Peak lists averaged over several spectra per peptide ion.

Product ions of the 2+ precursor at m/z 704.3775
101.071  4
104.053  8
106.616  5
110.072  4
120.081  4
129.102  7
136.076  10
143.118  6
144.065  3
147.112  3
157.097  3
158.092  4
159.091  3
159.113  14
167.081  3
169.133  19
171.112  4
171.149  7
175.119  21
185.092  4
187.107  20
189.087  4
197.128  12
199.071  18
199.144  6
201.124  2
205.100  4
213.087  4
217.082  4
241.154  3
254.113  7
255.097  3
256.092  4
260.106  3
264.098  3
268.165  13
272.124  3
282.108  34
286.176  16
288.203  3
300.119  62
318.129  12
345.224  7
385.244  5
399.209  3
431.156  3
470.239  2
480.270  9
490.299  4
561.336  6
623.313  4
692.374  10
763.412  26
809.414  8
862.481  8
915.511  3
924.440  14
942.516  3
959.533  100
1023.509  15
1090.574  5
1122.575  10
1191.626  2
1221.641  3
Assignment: SVVVVDSVYDAVR
Conf.: confident
Mods: none | Formula: C62H102N16O21 | Bonds covered: 8 of 12 | From protein: Bifunctional aldehyde-alcohol dehydrogenase AdhE (adhE, P0A9Q7) | Residues: 251-263 | Taxon: Escherichia coli
Assignments:
101.071  4 (none)
104.053  8 (none)
106.616  5 (none)
110.072  4 (none)
120.081  4 (none)
129.102  7 (none)
136.076  10 (imm. Y)
143.118  6 (none)
144.065  3 (none)
147.112  3 (none)
157.097  3 (none)
158.092  4 (y1-17)
159.091  3 (none)
159.113  14 (a2)
167.081  3 (none)
169.133  19 (none)
171.112  4 (none)
171.149  7 (none)
175.119  21 (y1)
185.092  4 (none)
187.107  20 (b2)
189.087  4 (none)
197.128  12 (none)
199.071  18 (none)
199.144  6 (none)
201.124  2 (none)
205.100  4 (none)
213.087  4 (none)
217.082  4 (none)
241.154  3 (none)
254.113  7 (none)
255.097  3 (none)
256.092  4 (none)
260.106  3 (none)
264.098  3 (none)
268.165  13 (b3-18)
272.124  3 (none)
282.108  34 (none)
286.176  16 (b3)
288.203  3 (none)
300.119  62 (none)
318.129  12 (none)
345.224  7 (y3)
385.244  5 (b4)
399.209  3 (none)
431.156  3 (none)
470.239  2 (none)
480.270  9 (none)
490.299  4 (none)
561.336  6 (none)
623.313  4 (y5)
692.374  10 (none)
763.412  26 (none)
809.414  8 (y7)
862.481  8 (none)
915.511  3 (none)
924.440  14 (y8)
942.516  3 (none)
959.533  100 (none)
1023.509  15 (y9)
1090.574  5 (none)
1122.575  10 (y10)
1191.626  2 (none)
1221.641  3 (y11)

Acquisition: The sample originates from Escherichia coli. Fragmentation was carried out by HCD.